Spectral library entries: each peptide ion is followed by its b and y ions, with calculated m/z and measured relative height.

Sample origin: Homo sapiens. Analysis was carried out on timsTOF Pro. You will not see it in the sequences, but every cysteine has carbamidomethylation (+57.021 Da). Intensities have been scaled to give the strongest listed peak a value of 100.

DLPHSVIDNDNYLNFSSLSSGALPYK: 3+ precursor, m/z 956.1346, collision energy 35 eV
407.229 = 77 <y3>
463.230 = 23 <b4>
511.779 = 26 <y10²⁺>
520.313 = 38 <y4>
591.350 = 37 <y5>
610.781 = 76 <b11²⁺>
628.830 = 52 <y12²⁺>
648.372 = 41 <y6>
649.330 = 45 <b6>
685.851 = 36 <y13²⁺>
692.312 = 54 <b12²⁺>
735.404 = 54 <y7>
742.393 = 40 <y14²⁺>
748.854 = 37 <b13²⁺>
762.414 = 36 <b7>
805.876 = 55 <b14²⁺>
822.436 = 47 <y8>
823.925 = 50 <y15²⁺>
877.441 = 96 <b8>
879.410 = 44 <b15²⁺>
922.926 = 27 <b16²⁺>
935.520 = 29 <y9>
938.460 = 38 <y17²⁺>
991.484 = 22 <b9>
1022.552 = 24 <y10>
1066.500 = 52 <b19²⁺>
1106.511 = 37 <b10>
1109.537 = 41 <y20²⁺>
1109.584 = 100 <y11>
1220.554 = 28 <b11>
1230.588 = 57 <b23²⁺>
1370.695 = 23 <y13>
1383.618 = 23 <b12>
1483.779 = 19 <y14>

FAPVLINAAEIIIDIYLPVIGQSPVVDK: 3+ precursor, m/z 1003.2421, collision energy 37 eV
528.318 = 58 <b5>
557.329 = 80 <y5>
569.827 = 77 <y11²⁺>
626.369 = 87 <y12²⁺>
641.402 = 77 <b6>
644.361 = 42 <y6>
755.445 = 34 <b7>
764.443 = 100 <y14²⁺>
772.420 = 74 <y7>
829.441 = 32 <y8>
942.525 = 57 <y9>
1138.647 = 50 <y11>
1139.646 = 41 <b11>
1527.878 = 53 <y14>

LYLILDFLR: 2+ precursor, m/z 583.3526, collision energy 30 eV
277.155 = 18 <b2>
390.239 = 60 <b3>
435.271 = 100 <y3>
550.298 = 58 <y4>
663.382 = 26 <y5>
776.466 = 31 <y6>
889.551 = 15 <y7>
1052.614 = 14 <y8>

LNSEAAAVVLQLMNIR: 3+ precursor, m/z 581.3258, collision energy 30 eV
402.246 = 47 <y3>
493.794 = 74 <y8²⁺>
515.246 = 47 <b5>
533.286 = 65 <y4>
586.283 = 74 <b6>
646.370 = 70 <y5>
657.320 = 45 <b7>
756.389 = 100 <b8>
774.429 = 81 <y6>
855.457 = 37 <b9>
887.513 = 97 <y7>
1085.650 = 41 <y9>

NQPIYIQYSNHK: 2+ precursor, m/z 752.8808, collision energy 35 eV
243.109 = 54 <b2>
340.162 = 56 <b3>
485.247 = 68 <y4>
616.309 = 38 <b5>
648.310 = 100 <y5>
729.393 = 70 <b6>
776.369 = 88 <y6>
889.453 = 71 <y7>
1052.516 = 7 <y8>
1165.600 = 52 <y9>
1262.653 = 30 <y10>
1358.649 = 29 <b11>

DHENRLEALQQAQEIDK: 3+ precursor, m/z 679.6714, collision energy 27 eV
447.707 = 54 <b7²⁺>
483.225 = 100 <b8²⁺>
504.266 = 50 <y4>
539.767 = 95 <b9²⁺>
603.797 = 49 <b10²⁺>
667.826 = 60 <b11²⁺>
831.895 = 27 <b14²⁺>
959.479 = 53 <y8>
965.444 = 57 <b8>
1078.528 = 78 <b9>
1206.586 = 45 <b10>

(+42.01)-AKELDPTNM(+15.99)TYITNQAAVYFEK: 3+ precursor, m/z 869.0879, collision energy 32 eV
276.155 = 81 <y2>
423.224 = 100 <y3>
580.269 = 59 <b10²⁺>
586.287 = 60 <y4>
661.800 = 89 <b11²⁺>
685.356 = 26 <y5>
723.867 = 75 <y12²⁺>
756.393 = 53 <y6>
768.866 = 56 <b13²⁺>
827.430 = 27 <y7>
889.917 = 46 <b15²⁺>
925.435 = 49 <b16²⁺>
1003.980 = 46 <y17²⁺>
1069.531 = 31 <y9>
1170.579 = 13 <y10>

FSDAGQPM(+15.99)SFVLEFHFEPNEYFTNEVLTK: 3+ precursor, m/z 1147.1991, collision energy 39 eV
350.135 = 76 <b3>
361.245 = 57 <y3>
421.172 = 100 <b4>
460.313 = 44 <y4>
478.193 = 66 <b5>
606.252 = 83 <b6>
703.305 = 48 <b7>
727.862 = 57 <y12²⁺>
804.446 = 47 <y7>
850.340 = 31 <b8>
855.385 = 66 <b15²⁺>
928.919 = 29 <b16²⁺>
934.447 = 53 <y15²⁺>
951.515 = 18 <y8>
993.441 = 42 <b17²⁺>
1007.981 = 35 <y16²⁺>
1084.440 = 19 <b10>
1098.988 = 22 <b19²⁺>
1163.510 = 45 <b20²⁺>
1178.578 = 27 <y19²⁺>
1183.509 = 48 <b11>
1417.673 = 77 <y23²⁺>
1425.635 = 22 <b13>